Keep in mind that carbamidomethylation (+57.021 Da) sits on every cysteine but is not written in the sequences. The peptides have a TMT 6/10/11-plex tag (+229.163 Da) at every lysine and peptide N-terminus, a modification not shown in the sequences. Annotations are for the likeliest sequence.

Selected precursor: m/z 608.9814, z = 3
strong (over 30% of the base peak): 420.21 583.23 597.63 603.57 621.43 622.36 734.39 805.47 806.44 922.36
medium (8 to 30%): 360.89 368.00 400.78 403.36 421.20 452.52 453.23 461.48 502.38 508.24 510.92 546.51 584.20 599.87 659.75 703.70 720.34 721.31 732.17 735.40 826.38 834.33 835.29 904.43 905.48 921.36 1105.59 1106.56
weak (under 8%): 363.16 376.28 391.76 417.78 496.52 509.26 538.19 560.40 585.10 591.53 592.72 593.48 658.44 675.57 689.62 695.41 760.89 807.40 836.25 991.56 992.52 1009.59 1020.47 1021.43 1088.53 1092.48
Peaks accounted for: 360.89 y6++; 363.16 y3; 403.36 b5++; 417.78 y7++; 420.21 y4; 421.20 y4 isotope; 461.48 y8++; 508.24 b2; 509.26 b2 isotope; 510.92 y9++; 546.51 y10++; 583.23 y5; 621.43 b3; 659.75 y12++; 703.70 b10++; 720.34 y6; 732.17 b11++; 734.39 b4; 805.47 b5; 826.38 b13++; 834.33 y7; 904.43 b6; 921.36 y8; 991.56 b7; 1020.47 y9; 1088.53 b8-NH3; 1105.59 b8
Best hit: YDLIAVSNHYGGMR
Match probability: 99%
Modified residues: only the fixed ones
Explained intensity: 48%
Bond coverage: 11 of 13
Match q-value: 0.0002
Organism: Homo sapiens

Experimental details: Biological source: Homo sapiens. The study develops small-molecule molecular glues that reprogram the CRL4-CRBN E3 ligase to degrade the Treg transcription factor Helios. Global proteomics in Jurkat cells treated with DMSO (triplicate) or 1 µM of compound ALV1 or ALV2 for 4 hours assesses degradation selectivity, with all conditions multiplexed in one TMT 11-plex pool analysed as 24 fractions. The sample: run type: fraction series; strain: Jurkat; material: cells; health: T-cell acute lymphoblastic leukemia cell line; time: 4 hours; tmt channels: vehicle (DMSO) x3, ALV1 1 µM, ALV2 1 µM; fraction: 4. Digestion was done with trypsin. Data were collected with CID fragmentation on Orbitrap Fusion Lumos. Fragment m/z values are accurate only to about 0.5.